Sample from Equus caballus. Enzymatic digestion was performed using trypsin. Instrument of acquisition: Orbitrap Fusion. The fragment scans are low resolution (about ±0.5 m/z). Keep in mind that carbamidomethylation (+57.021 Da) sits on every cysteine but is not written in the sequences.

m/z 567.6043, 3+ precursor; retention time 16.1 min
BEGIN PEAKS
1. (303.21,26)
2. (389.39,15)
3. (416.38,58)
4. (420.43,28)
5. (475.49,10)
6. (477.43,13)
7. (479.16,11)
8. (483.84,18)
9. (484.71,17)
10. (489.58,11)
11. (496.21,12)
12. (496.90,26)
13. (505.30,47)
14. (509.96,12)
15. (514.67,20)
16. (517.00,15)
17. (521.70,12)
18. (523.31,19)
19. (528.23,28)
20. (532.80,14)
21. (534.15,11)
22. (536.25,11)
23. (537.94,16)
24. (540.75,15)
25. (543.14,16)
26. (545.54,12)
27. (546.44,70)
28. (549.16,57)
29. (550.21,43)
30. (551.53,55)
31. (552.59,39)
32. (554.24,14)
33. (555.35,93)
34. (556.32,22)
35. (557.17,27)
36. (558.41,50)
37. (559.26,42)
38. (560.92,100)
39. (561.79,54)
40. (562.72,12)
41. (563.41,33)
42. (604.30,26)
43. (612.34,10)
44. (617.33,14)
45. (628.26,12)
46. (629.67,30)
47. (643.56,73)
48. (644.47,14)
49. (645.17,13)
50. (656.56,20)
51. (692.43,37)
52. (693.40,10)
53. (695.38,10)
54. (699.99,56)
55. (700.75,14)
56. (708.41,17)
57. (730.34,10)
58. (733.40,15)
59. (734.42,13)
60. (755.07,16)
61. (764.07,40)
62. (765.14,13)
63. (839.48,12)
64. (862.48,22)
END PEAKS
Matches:
- KLM(+15.99)SQEEM(+15.99)EFIQR [high, 99%]
Monoisotopic mass: 1699.7909 Da | Bond coverage: 9 of 12 | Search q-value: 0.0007 | Residues the ladder does not order: K1-L2, M3-Q5
Fragment assignments:
BEGIN PEAKS
1. (303.21,26) = y2
2. (389.39,15) = n/a
3. (416.38,58) = y3
4. (420.43,28) = y6^2
5. (475.49,10) = n/a
6. (477.43,13) = n/a
7. (479.16,11) = n/a
8. (483.84,18) = n/a
9. (484.71,17) = n/a
10. (489.58,11) = n/a
11. (496.21,12) = n/a
12. (496.90,26) = n/a
13. (505.30,47) = b8^2
14. (509.96,12) = n/a
15. (514.67,20) = n/a
16. (517.00,15) = n/a
17. (521.70,12) = n/a
18. (523.31,19) = n/a
19. (528.23,28) = n/a
20. (532.80,14) = n/a
21. (534.15,11) = n/a
22. (536.25,11) = n/a
23. (537.94,16) = n/a
24. (540.75,15) = n/a
25. (543.14,16) = n/a
26. (545.54,12) = n/a
27. (546.44,70) = n/a
28. (549.16,57) = y8^2
29. (550.21,43) = n/a
30. (551.53,55) = n/a
31. (552.59,39) = n/a
32. (554.24,14) = n/a
33. (555.35,93) = n/a
34. (556.32,22) = n/a
35. (557.17,27) = n/a
36. (558.41,50) = n/a
37. (559.26,42) = n/a
38. (560.92,100) = n/a
39. (561.79,54) = n/a
40. (562.72,12) = n/a
41. (563.41,33) = y4
42. (604.30,26) = b5 or y9-18^2
43. (612.34,10) = n/a
44. (617.33,14) = n/a
45. (628.26,12) = n/a
46. (629.67,30) = n/a
47. (643.56,73) = b10^2
48. (644.47,14) = n/a
49. (645.17,13) = n/a
50. (656.56,20) = n/a
51. (692.43,37) = y5
52. (693.40,10) = y5 isotope
53. (695.38,10) = n/a
54. (699.99,56) = b11^2
55. (700.75,14) = n/a
56. (708.41,17) = n/a
57. (730.34,10) = y11^2
58. (733.40,15) = b6
59. (734.42,13) = n/a
60. (755.07,16) = n/a
61. (764.07,40) = b12^2
62. (765.14,13) = n/a
63. (839.48,12) = y6
64. (862.48,22) = b7
END PEAKS